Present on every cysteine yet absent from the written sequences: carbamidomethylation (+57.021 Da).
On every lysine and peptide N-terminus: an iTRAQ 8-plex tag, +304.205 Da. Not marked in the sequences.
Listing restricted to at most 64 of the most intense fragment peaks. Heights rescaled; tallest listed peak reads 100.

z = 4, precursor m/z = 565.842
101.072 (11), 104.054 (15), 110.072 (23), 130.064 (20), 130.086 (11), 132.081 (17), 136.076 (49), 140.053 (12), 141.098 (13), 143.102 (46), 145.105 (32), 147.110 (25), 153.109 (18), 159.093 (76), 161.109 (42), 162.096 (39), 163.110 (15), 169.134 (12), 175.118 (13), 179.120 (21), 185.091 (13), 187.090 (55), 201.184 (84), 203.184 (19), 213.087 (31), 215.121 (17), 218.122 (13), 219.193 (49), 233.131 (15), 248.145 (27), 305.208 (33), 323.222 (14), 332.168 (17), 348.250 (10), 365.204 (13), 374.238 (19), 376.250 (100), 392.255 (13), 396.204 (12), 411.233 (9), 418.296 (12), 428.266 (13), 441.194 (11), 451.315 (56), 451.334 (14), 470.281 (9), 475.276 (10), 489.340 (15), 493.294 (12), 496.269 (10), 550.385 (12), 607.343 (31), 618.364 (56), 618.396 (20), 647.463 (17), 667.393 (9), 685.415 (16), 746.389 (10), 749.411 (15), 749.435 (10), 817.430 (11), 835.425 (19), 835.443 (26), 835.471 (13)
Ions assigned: 451.315: y1 +K | 550.385: y2 +V | 376.250: b1 +A | 489.340: b2 +L | 618.364: b3 +E | 749.411: b4 +M | 348.250: a1 | 104.054: M immonium
Peptide: ALEMMLTSKPVK - confident
PTMs: only the fixed ones
Share of listed intensity explained: 19%
Observed mass: 2259.339 Da
Order taken from the database: M5-P10

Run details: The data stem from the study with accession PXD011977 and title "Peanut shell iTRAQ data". Taxonomy: Arachis hypogaea. The digest was prepared with trypsin. Acquisition was done on TripleTOF 5600.